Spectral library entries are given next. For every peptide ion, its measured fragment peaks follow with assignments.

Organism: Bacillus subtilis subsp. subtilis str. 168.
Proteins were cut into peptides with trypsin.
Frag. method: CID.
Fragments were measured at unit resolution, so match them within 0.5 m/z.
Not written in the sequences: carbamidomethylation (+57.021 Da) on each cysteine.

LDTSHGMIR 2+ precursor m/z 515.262
	peak(175.11, 0.04) [y_1]
	peak(201.13, 0.04) [a_2]
	peak(228.15, 0.07)
	peak(229.11, 0.10) [b_2]
	peak(303.19, 0.05)
	peak(307.30, 0.23) [y_5^2]
	peak(350.78, 0.09) [y_6^2]
	peak(361.38, 0.04)
	peak(383.42, 0.04)
	peak(392.43, 0.12) [y_7-18^2]
	peak(401.27, 0.83) [y_3-18 or y_7^2]
	peak(402.18, 0.06)
	peak(415.02, 0.06)
	peak(415.91, 0.12)
	peak(419.38, 0.04) [y_3]
	peak(442.26, 0.10)
	peak(450.10, 0.06)
	peak(458.86, 0.46) [y_8^2]
	peak(476.15, 0.44) [y_4]
	peak(477.30, 0.06) [y_4 13C]
	peak(497.41, 0.20)
	peak(498.31, 0.14)
	peak(506.43, 1.00) [prec-18^2]
	peak(507.33, 0.29)
	peak(536.19, 0.04) [b_5-18]
	peak(545.34, 0.08)
	peak(554.26, 0.09) [b_5]
	peak(613.32, 0.26) [y_5]
	peak(614.35, 0.09) [y_5 13C]
	peak(674.35, 0.11)
	peak(700.46, 0.18) [y_6]
	peak(701.35, 0.06) [y_6 13C]
	peak(742.36, 0.05) [b_7]
	peak(801.41, 0.16) [y_7]
	peak(802.45, 0.07) [y_7 13C]
	peak(803.40, 0.30)
	peak(855.47, 0.07) [b_8]
	peak(856.43, 0.04) [b_8 13C]
	peak(916.67, 0.04)
	peak(917.48, 0.11)
ID confidence: 0.99